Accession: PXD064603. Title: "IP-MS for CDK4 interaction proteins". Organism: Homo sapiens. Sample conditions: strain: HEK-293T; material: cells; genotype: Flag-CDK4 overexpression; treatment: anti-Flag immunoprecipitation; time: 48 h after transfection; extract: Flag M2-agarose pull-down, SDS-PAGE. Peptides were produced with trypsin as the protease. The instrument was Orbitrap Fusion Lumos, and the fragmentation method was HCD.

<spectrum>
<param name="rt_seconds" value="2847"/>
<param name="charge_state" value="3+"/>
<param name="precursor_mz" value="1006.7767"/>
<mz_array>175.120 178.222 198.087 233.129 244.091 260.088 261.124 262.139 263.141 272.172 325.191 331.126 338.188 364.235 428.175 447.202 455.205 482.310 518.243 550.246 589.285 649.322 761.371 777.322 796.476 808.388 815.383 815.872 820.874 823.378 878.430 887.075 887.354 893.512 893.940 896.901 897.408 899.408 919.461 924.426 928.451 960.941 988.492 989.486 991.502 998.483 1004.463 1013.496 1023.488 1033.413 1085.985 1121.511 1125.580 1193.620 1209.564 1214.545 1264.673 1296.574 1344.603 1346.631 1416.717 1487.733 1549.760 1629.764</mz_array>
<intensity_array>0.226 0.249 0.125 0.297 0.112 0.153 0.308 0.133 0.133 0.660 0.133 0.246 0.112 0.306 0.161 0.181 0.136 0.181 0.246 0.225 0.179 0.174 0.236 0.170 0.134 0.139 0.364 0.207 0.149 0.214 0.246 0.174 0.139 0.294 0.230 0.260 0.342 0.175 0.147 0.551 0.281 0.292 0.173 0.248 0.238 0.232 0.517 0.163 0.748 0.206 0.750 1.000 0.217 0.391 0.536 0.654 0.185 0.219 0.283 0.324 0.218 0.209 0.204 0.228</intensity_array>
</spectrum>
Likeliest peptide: ASGDPYWAYSGAYGPEHWVTSSVSC[+71.0371]GGR, 70%
Explained peaks:
y1: 175.120
y5: 550.246
y6: 649.322
y8: 823.378
y9: 924.426
y10: 1023.488
y11: 1209.564
y12: 1346.631
y15: 1629.764
y15(2+): 815.383
y16(2+): 896.901
y18(2+): 960.941
y19(2+): 1004.463
y20(2+): 1085.985
y21(2+): 1121.511
y22(2+): 1214.545
y24(2+): 1344.603
b4: 331.126
b5: 428.175
b7: 777.322
b3-H2O: 198.087
int. PY-CO: 233.129
int. SGD: 260.088
int. PY: 261.124
int. PYW: 447.202
int. PYWA: 518.243
y16(2+)+i: 897.408